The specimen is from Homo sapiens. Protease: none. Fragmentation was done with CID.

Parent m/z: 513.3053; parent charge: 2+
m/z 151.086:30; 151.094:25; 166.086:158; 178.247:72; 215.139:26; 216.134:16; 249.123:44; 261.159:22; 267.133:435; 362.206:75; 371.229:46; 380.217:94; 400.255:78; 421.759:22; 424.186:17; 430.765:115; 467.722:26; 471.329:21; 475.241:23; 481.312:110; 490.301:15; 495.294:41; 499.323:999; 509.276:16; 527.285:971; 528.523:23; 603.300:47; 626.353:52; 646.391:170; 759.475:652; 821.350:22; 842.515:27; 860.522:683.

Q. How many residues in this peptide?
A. Number of residues: 9.

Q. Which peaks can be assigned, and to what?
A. {"166.086": "y1", "267.133": "y2", "380.217": "y3", "527.285": "y4", "626.353": "y5", "216.134": "b2", "400.255": "b4", "499.323": "b5", "646.391": "b6", "759.475": "b7", "860.522": "b8", "430.765": "b8++", "249.123": "y2-H2O", "362.206": "y3-H2O", "509.276": "y4-H2O", "481.312": "b5-H2O", "842.515": "b8-H2O", "421.759": "b8-H2O++", "471.329": "a5", "215.139": "internal IT", "261.159": "internal FI", "371.229": "internal SALV"}

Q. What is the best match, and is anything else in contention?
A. KSALVFITF (99%)

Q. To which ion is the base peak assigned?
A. The m/z 499.323 peak is b5, meaning the first 5 residues (KSALV), charge 1+.

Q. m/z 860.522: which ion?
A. m/z 860.522: b8, the first 8 residues (KSALVFIT), charge 1+.

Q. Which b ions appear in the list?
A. b2, b4, b5, b6, b7 and b8.